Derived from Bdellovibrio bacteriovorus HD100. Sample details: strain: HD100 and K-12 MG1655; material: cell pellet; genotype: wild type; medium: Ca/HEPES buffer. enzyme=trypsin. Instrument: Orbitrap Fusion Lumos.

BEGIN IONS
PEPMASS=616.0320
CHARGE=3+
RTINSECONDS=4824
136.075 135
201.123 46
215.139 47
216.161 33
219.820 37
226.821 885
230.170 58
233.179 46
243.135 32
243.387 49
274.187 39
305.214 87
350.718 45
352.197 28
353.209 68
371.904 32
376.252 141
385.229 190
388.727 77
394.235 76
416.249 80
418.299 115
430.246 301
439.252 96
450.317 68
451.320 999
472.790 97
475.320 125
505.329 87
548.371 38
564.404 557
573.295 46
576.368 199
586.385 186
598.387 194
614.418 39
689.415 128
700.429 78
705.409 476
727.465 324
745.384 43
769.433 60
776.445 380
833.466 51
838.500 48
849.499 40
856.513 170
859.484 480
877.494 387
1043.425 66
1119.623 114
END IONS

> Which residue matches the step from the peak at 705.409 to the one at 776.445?
The gap comes to 71.036. The residue that fits is alanine (A), residue mass 71.037.

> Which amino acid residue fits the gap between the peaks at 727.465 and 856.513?
A difference of 129.048 is observed; it matches glutamate (E), residue mass 129.043.

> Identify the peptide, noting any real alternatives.
[+304.2071]-LSAEATIEYLK[+304.2071], probability 99%

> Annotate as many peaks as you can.
451.320 is y1 | 564.404 is y2 | 727.465 is y3 | 856.513 is y4 | 418.299 is b1 | 505.329 is b2 | 576.368 is b3 | 705.409 is b4 | 776.445 is b5 | 877.494 is b6 | 1119.623 is b8 | 838.500 is y4-H2O | 859.484 is b6-H2O | 548.371 is a3 | 849.499 is a6 | 215.139 is internal TI | 243.135 is internal IE | 136.075 is immonium Y | 305.214 is cleaved tag

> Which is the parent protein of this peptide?
Putative hydrolase (Bd1426, Q6MN37), residues 79 to 89.

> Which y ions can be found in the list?
y1, y2, y3 and y4.

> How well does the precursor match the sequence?
Theoretical m/z 616.0321; mass error -0.2 ppm.